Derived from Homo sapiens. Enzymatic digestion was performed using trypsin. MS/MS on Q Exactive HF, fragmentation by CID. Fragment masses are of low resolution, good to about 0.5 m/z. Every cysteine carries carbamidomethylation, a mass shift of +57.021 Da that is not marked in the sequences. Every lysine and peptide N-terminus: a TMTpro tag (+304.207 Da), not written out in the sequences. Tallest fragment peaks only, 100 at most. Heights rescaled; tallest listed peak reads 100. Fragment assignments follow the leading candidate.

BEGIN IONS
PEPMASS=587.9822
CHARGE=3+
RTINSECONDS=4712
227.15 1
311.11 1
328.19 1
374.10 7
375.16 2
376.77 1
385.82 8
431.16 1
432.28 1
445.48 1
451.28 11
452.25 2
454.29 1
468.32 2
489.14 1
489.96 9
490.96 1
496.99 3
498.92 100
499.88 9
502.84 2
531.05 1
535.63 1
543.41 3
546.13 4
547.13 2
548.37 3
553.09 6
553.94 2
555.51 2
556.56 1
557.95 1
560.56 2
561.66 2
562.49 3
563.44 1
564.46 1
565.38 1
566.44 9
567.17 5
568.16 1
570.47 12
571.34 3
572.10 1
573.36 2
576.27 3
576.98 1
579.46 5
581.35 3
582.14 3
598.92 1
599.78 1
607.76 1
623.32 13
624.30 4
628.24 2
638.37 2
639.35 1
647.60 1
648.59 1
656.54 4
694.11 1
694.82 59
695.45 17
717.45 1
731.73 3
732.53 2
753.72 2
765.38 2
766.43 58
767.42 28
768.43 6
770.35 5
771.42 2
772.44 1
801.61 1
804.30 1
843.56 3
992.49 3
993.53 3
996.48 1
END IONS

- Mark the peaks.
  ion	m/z
y6++	498.92
b4	766.43
b4 iso1	767.42
y3	623.32
b7++	570.47
y1	451.28
y6-H2O++	489.96
y2	566.44
y4++	385.82
y4	770.35
y3 iso1	624.30
b6	992.49
b2	581.35
y2-H2O	548.37
b6 iso1	993.53
y1 iso1	452.25
y4 iso1	771.42

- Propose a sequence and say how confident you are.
  YLGQPEM[Oxidation]GDK (confidence 99%)

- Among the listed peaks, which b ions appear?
  b2, b4, b6 and b7.